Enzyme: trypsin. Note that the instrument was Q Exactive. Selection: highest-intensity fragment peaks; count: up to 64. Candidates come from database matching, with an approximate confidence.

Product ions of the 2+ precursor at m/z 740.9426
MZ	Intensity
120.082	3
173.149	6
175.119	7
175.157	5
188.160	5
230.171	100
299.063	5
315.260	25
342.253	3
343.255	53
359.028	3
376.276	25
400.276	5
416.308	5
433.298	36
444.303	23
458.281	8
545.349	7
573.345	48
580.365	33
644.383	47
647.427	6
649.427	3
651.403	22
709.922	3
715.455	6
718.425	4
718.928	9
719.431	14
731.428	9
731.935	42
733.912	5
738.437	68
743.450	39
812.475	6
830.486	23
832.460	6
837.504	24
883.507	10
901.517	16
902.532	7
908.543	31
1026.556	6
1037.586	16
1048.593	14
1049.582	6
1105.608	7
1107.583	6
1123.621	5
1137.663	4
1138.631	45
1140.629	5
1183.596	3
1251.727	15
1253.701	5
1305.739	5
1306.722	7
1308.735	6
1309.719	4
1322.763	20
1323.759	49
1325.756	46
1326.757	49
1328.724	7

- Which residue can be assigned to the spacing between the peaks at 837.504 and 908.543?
  Measured gap 71.039 versus residue mass 71.037: a match to alanine (A).

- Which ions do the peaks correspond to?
  y1 +K(+229.16) (376.28) | y2 +G (433.30) | y3 +F (580.37) | y4 +A (651.40) | y5 +S (738.44) | y6 +V (837.50) | y7 +A (908.54) | y8 +E (1037.59) | y9 +T (1138.63) | b1 +(+229.16)-L (343.26) | b2 +T (444.30) | b3 +E (573.35) | b4 +A (644.38) | b5 +V (743.45) | b6 +S (830.49) | b7 +A (901.52) | b8 +F (1048.59) | b9 +G (1105.61) | b6-H2O (812.48) | b7-H2O (883.51) | a1 (315.26) | a2 (416.31) | a3 (545.35) | a5 (715.46) | p-H2O²⁺ (731.94) | imm. F (120.08) | cleaved tag (230.17)

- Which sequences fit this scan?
  (+229.16)-LTEAVSAFGK(+229.16) 99%

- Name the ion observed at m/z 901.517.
  Identity of m/z 901.517: b7 - the first 7 residues (LTEAVSA), charge 1+.

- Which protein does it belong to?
  Protein bassoon (Bsn, O88737), residues 3927 to 3936.

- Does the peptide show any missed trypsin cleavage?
  No, none.